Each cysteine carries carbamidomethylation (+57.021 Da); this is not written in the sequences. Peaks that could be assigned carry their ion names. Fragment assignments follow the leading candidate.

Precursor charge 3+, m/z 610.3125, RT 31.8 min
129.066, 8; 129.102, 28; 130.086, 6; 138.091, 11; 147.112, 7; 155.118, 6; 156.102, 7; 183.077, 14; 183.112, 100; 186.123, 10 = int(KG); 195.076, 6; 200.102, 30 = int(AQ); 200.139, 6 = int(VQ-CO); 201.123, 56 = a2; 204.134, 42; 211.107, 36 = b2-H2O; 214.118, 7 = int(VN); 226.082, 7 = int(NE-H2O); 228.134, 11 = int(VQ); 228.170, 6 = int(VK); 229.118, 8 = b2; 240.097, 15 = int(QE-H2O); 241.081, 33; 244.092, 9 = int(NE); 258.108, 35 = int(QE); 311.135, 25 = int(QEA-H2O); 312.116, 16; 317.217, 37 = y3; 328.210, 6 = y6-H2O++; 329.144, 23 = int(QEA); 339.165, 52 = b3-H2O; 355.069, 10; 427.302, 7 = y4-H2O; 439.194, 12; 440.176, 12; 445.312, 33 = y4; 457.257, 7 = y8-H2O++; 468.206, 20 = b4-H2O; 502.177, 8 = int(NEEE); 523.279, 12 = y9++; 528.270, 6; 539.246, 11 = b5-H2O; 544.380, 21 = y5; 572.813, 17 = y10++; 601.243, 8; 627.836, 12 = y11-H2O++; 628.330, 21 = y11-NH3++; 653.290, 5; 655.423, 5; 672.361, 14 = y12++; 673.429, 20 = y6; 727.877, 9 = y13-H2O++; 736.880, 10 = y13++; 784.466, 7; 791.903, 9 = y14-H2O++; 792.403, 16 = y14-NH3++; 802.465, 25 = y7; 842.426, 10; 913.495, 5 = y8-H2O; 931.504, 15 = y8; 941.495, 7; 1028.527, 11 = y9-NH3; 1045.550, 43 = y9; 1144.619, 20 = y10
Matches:
* EVQEAQVNEEEVKGKI (confidence 99%)
Mods: none; Molecular formula: C77H129N21O30; Precursor error: -3.1 ppm; Bond coverage: 11 of 15; Protein match: Ras association domain-containing protein 8 (RASSF8, Q8NHQ8); Taxon: Homo sapiens; Neutral mass: 1827.916 Da; Order not fixed by the main ion series: E1-V2, A5-Q6, G14-I16

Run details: Sample organism: Homo sapiens. Fragmentation = HCD.